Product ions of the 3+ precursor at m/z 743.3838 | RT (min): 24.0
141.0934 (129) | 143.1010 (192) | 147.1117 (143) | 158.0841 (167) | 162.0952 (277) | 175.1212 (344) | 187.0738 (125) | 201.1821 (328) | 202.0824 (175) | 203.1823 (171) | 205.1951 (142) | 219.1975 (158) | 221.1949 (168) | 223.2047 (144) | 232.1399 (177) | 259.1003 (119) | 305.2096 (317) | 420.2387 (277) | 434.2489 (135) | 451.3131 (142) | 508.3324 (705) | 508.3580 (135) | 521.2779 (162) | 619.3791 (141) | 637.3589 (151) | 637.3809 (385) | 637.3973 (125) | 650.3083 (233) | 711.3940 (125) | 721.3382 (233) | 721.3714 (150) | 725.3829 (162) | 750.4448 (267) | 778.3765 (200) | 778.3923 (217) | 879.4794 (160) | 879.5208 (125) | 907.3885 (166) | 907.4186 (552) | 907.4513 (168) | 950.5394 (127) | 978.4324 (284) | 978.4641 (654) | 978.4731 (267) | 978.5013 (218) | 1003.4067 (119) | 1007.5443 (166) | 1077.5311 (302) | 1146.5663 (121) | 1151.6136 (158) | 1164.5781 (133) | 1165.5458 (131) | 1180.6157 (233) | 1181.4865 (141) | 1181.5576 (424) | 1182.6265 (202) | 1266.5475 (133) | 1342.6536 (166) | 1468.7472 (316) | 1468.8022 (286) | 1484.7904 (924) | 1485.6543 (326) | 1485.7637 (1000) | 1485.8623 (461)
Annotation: 508.33 y2, 978.46 b7, 907.42 b6, 637.38 y3, 305.21 intact tag, 1077.53 b8, 420.24 b1, 778.39 b5, 202.08 internal SGG, 521.28 b2, 1151.61 y9, 721.37 b4, 451.31 y1, 619.38 y3-H2O, 1164.58 b9, 950.54 y6, 879.52 y5, 1146.57 b9-H2O
Peptide: (itraq8)-DTEAGEAVSGGAELEGK(itraq8)
Assignment confidence: 0.99
Error: -6.0 ppm | Intensity explained: 31% | Bonds covered: 13 of 16 | Protein's organism: Felis catus | Residues whose order the peaks leave open: E3-A4, E13-L14

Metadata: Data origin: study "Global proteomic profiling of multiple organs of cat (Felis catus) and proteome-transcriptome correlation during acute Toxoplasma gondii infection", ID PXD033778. Sample species: Felis catus. The peptides result from digestion with trypsin. Measurements were performed with TripleTOF 5600 as the instrument.